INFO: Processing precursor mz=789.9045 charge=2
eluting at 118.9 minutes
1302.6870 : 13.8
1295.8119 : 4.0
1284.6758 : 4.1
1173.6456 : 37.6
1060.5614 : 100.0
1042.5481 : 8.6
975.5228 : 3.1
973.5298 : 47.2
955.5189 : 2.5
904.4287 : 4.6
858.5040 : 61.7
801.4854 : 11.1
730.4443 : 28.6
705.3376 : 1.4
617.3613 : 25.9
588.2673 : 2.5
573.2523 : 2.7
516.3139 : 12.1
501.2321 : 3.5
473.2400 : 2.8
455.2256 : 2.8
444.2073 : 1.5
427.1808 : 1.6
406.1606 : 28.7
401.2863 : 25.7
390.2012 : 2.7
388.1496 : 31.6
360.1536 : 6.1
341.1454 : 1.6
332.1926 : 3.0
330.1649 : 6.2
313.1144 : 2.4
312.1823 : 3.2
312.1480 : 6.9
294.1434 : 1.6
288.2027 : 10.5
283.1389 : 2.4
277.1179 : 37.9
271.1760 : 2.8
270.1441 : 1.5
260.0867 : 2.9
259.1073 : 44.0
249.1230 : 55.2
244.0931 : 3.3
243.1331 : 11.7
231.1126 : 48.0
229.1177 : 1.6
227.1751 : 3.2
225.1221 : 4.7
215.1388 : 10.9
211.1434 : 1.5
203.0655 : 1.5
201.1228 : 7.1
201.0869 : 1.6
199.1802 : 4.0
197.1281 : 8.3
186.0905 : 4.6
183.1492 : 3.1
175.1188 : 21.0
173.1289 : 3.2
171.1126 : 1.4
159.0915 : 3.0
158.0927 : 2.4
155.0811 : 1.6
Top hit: EFELSDGALTDIIR (confident)
Modified residues: none
Molecular formula: C69H111N17O25
Precursor mass error: +0.5 ppm
Protein's organism: Ruegeria pomeroyi
Measured neutral mass: 1577.794 Da
Order not fixed by the main ion series: E1-F2
Ions assigned: y1-17 at 158.0927 | int(LS-28) at 173.1289 | y1 at 175.1188 | int(LT-18) at 197.1281 | int(II-28) at 199.1802 | int(LS) at 201.1228 | int(SD) at 203.0655 | int(LT) at 215.1388 | int(EL-18) at 225.1221 | int(II) at 227.1751 | int(DI) at 229.1177 | int(EL) at 243.1331 | int(DGA) at 244.0931 | a2 at 249.1230 | b2-18 at 259.1073 | int(SDG) at 260.0867 | y2-17 at 271.1760 | b2 at 277.1179 | y2 at 288.2027 | int(ELS) at 330.1649 | b3-18 at 388.1496 | int(FEL) at 390.2012 | y3 at 401.2863 | b3 at 406.1606 | b4-18 at 501.2321 | y4 at 516.3139 | b5-18 at 588.2673 | y5 at 617.3613 | y6 at 730.4443 | y7 at 801.4854 | y8 at 858.5040 | y9-18 at 955.5189 | y9 at 973.5298 | y10-18 at 1042.5481 | y10 at 1060.5614 | y11 at 1173.6456 | y12-18 at 1284.6758 | y12 at 1302.6870

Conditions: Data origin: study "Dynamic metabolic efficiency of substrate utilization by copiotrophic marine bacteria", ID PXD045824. The study's record names Alteromonas macleodii and Ruegeria pomeroyi DSS-3. The sample: strain: DSS-3; material: cells; medium: acetate. Peptides were generated by digestion with trypsin. Source instrument: Orbitrap Fusion.